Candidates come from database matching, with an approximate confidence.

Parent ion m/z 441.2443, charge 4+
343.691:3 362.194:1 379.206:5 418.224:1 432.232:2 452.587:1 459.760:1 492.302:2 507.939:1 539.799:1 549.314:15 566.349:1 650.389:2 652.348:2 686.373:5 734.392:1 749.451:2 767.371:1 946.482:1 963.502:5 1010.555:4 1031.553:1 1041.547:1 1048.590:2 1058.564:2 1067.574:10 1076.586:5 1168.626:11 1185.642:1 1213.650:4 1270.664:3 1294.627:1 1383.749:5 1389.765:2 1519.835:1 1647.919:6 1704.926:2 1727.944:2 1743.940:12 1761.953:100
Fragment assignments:
- 379.206: y3 +FGR
- 549.314: y5 +GL
- 686.373: y6 +H
- 343.691: y6(2+)
- 1010.555: y9 +PNL
- 1067.574: y10 +G
- 1168.626: y11 +T
- 1647.919: y14 +KHK(hib)
- 1704.926: y15 +G
- 963.502: b9
- 1076.586: b10 +L
- 1213.650: b11 +H
- 1270.664: b12 +G
- 1383.749: b13 +L
- 362.194: b4-H2O
- 734.392: b7-H2O
- 946.482: b9-NH3
- 1058.564: b10-H2O
- 1048.590: a10
- 1761.953: precursor
Top candidate: GGKHK(hib)TGPNLHGLFGR (confidence 65%) or GGK(hib)HKTGPNLHGLFGR (confidence 20%)
Precursor neutral mass: 1760.948 Da

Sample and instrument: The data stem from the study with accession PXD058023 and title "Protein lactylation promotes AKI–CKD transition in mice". The sample derives from Mus musculus. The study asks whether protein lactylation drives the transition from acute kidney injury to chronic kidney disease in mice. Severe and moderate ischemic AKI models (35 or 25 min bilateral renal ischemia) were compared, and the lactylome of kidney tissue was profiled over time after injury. Recorded for this sample: material: kidney. Protease: trypsin. Instrument | timsTOF Pro. The software merged each recognised isotope cluster into one peak at charge 1.